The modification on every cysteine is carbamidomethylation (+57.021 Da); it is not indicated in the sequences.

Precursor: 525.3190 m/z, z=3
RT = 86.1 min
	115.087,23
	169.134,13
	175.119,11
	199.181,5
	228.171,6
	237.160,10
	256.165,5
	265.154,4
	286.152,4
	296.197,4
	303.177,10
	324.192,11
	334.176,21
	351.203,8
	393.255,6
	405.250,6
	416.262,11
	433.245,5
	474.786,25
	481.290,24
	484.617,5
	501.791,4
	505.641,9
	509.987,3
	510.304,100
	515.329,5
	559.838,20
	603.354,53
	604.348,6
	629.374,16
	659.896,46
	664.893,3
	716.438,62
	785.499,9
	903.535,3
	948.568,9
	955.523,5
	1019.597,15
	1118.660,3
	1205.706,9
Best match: [Dimethyl]-NLLSVAYK[Dimethyl]NVIGAR - very likely, 90%
Modified residues: dimethylation on the N-terminus and dimethylation on K8 | Chemical formula: C72H124N20O19 | Monoisotopic mass: 1572.9352 Da | Error: +0.0 ppm | Bonds covered: 12 of 13 | Protein match: 14-3-3 protein epsilon (Ywhae, P62259) | Location: 43-56 | Taxon: Mus musculus | Residues the ladder does not order: G12-A13
Peaks accounted for: {"175.12": "y1", "303.18": "y3", "416.26": "y4", "515.33": "y5", "629.37": "y6", "785.50": "y7", "393.26": "y7++", "948.57": "y8", "474.79": "y8++", "1019.60": "y9", "510.30": "y9++", "1118.66": "y10", "559.84": "y10++", "1205.71": "y11", "603.35": "y11++", "659.90": "y12++", "716.44": "y13++", "256.17": "b2", "286.15": "y3-NH3", "501.79": "y9-NH3++", "115.09": "a1", "228.17": "a2", "334.18": "VAY internal"}

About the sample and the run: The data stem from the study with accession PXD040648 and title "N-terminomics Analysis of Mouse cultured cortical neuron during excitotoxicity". Sample: Mus musculus. The study asks which neuronal proteins are proteolytically processed during glutamate-induced excitotoxicity, using N-terminomics (TAILS) on cultured mouse cortical neurons. Untreated neurons and neurons treated with 100 µM glutamate, with or without 20 µM calpeptin, for 30 or 240 min were differentially dimethyl-labelled and combined 1:1, in three biological replicates. These runs appear to be fractions of a calpeptin plus glutamate, 240 min, replicate 3 mix. The sample: strain: C57BL/6; material: primary cortical neurons (embryonic, 7 days in vitro); medium: neurobasal medium with B27; extract: N-terminal peptide enrichment (TAILS); fraction: fraction 2. The digestion used trypsin. Fragmentation: HCD; instrument: LTQ Orbitrap.